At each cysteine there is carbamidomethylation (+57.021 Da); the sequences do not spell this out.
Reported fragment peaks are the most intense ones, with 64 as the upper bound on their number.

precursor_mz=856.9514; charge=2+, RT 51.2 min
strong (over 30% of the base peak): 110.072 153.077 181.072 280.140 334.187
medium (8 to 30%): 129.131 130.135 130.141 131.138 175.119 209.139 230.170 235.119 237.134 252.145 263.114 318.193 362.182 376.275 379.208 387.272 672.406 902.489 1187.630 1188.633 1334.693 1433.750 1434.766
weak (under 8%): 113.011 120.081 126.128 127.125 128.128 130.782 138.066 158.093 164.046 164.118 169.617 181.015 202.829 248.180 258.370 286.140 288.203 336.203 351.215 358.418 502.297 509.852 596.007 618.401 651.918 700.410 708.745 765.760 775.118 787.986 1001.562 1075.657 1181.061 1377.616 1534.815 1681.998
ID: (+43.01)-HVVFGEVTEGLDVLR
Confidence: 0.99
Mods: carbamylation on the N-terminus; Mass error: -0.6 ppm; Backbone bonds with an ion: 11 of 14; Protein's organism: Homo sapiens; Residues the ladder does not order: G5-E6, T8-E9, G10-L11
Labelled peaks: 110.072 H immonium | 120.081 F immonium | 153.077 a(1) | 158.093 y(1)-NH3 | 175.119 y(1) | 181.072 b(1) | 252.145 a(2) | 280.140 b(2) | 286.140 GEV internal | 288.203 y(2) | 351.215 a(3) | 379.208 b(3) | 387.272 y(3) | 502.297 y(4) | 672.406 y(6) | 902.489 y(8) | 1001.562 y(9) | 1187.630 y(11) | 1188.633 y(11) 13C | 1334.693 y(12) | 1433.750 y(13) | 1434.766 y(13) 13C

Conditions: Species: Homo sapiens. Recorded for this sample: strain: U1810; material: lung cancer cell line cells; time: 32 h after transfection; method: TMT-10plex, HiRIEF, Q Exactive. Proteins were cut into peptides with trypsin. The peptide ions were fragmented by HCD.